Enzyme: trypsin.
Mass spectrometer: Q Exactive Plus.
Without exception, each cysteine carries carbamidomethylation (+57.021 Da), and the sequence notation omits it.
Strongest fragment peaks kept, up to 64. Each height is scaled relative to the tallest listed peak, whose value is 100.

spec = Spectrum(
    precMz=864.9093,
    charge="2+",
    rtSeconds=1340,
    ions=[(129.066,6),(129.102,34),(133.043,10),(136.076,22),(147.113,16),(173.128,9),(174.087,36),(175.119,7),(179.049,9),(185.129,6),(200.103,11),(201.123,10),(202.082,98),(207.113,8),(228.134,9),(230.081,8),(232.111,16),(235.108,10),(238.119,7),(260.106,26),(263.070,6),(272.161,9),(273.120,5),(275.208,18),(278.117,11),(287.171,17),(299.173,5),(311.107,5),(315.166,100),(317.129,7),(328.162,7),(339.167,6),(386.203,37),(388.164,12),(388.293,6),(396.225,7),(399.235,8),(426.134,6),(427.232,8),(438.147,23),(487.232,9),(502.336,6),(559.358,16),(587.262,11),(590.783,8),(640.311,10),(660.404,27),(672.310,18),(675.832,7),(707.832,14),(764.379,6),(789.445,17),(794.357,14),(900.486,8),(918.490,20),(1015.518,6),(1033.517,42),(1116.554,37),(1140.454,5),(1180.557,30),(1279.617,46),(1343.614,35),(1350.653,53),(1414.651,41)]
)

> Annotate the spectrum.
147.113	y1 +K
275.208	y2 +K
388.293	y3 +L
502.336	y4 +N
559.358	y5 +G
660.404	y6 +T
789.445	y7 +E
918.490	y8 +E
1033.517	y9 +D
1180.557	y10 +M(+15.99)
590.783	y10^2
1343.614	y11 +Y
672.310	y11^2
1414.651	y12 +A
707.832	y12^2
764.379	y13^2 +I
202.082	b2 +NS
315.166	b3 +I
386.203	b4 +A
129.102	y1-18
900.486	y8-18
1116.554	y10-64
1279.617	y11-64
640.311	y11-64^2
1350.653	y12-64
675.832	y12-64^2
174.087	a2
287.171	a3
173.128	internal-SI-28
185.129	internal-IA
201.123	internal-SI
207.113	internal-AY-28
228.134	internal-NL
235.108	internal-AY
263.070	internal-M(+15.99)D
272.161	internal-SIA
273.120	internal-TGN
311.107	internal-YM(+15.99)
426.134	internal-YM(+15.99)D
136.076	Y immonium

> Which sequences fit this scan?
NSIAYM(+15.99)DEETGNLKK
Estimated probability: 0.99